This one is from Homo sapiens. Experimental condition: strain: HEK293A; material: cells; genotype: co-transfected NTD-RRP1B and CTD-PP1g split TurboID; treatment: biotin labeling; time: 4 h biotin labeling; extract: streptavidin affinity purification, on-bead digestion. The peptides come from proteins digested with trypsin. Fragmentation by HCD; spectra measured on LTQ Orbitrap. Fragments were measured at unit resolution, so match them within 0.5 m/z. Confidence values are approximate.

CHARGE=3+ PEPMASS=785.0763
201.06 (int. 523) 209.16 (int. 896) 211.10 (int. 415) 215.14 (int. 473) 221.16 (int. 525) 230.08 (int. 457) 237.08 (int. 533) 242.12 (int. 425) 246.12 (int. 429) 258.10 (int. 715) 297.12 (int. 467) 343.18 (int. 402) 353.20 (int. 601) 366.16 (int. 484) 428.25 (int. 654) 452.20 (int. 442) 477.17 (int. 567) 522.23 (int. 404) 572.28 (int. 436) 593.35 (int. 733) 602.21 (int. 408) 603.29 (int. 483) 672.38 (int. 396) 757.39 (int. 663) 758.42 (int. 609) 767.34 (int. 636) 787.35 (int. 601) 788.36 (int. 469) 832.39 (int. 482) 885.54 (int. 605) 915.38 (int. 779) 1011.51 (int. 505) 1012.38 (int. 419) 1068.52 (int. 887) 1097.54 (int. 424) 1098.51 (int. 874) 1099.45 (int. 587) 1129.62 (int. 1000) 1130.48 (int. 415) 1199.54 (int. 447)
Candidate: GEKIPLSQEEITLQGHAFEAR
Confidence in the match: high, 90%
Not ruled out: none
Mods: none; Error: -0.1 ppm; Intensity explained: 25%; Protein: Methylcrotonoyl-CoA carboxylase subunit alpha, mitochondrial (MCCC1, Q96RQ3); Specificity: one end was not made by the enzyme
Ion assignments:
| m/z | ion |
|---|---|
| 246.12 | y2 |
| 522.23 | y4 |
| 593.35 | y5 |
| 787.35 | y7 |
| 915.38 | y8 |
| 1129.62 | y10 |
| 428.25 | b4 |
| 297.12 | b3-H2O or y5(2+) |
| 1130.48 | y10+i |